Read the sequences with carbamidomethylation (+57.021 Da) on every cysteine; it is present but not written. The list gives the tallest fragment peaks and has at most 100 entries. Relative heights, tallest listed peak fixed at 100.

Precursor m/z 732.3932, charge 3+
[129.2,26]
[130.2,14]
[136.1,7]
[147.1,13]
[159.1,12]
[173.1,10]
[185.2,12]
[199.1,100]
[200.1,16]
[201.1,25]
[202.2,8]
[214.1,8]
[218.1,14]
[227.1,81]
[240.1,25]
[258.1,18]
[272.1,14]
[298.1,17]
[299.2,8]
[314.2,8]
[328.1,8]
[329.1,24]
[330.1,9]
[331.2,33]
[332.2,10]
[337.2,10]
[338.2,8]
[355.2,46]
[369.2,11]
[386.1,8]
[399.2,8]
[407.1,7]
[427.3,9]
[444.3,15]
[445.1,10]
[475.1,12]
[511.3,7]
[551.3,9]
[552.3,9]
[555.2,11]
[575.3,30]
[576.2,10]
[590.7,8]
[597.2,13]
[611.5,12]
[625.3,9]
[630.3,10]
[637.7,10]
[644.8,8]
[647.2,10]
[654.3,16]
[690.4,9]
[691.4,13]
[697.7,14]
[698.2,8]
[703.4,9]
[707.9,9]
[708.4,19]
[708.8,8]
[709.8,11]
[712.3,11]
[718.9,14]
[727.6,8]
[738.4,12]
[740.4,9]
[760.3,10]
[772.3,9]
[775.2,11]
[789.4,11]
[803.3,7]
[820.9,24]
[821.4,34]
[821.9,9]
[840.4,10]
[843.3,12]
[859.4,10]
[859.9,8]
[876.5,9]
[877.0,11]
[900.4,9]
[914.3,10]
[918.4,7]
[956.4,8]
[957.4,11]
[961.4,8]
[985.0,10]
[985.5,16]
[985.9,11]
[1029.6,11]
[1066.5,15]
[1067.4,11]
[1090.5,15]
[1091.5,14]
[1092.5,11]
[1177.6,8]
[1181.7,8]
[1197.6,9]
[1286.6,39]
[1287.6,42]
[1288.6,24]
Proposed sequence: LIAEQPEKPVGDEVDMILAK
Confidence in the match: 99%
Elemental formula: C97H163N23O32S
Error: +1.0 ppm
Share of listed intensity explained: 36%
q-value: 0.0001
Protein match: DUF1995 domain-containing protein (Tery_2247, Q112U8)
Location: 195-214
Taxon: Trichodesmium erythraeum
Measured neutral mass: 2194.158 Da
Stretches of unproven order: E4-Q5, P6-E7, P9-V10, G11-D12
Labelled peaks: 147.1 = y1, 199.1 = a2, 201.1 = y2-NH3, 218.1 = y2, 227.1 = b2, 298.1 = b3, 314.2 = y3-NH3, 331.2 = y3, 399.2 = a4, 427.3 = b4 or y4-NH3, 444.3 = y4, 555.2 = b5, 575.3 = y5, 576.2 = y5 13C, 690.4 = y6, 708.4 = y13 2+, 789.4 = y7, 821.4 = y15 2+, 900.4 = y8-H2O, 918.4 = y8, 985.5 = y18 2+, 1090.5 = y10, 1286.6 = y12

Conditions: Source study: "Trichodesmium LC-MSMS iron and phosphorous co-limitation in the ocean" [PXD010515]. Sample species: Trichodesmium erythraeum IMS101. Sample details: strain: IMS101. Cleavage enzyme: trypsin. Instrument for these spectra: Orbitrap Fusion. Fragments were measured at unit resolution, so match them within 0.5 m/z.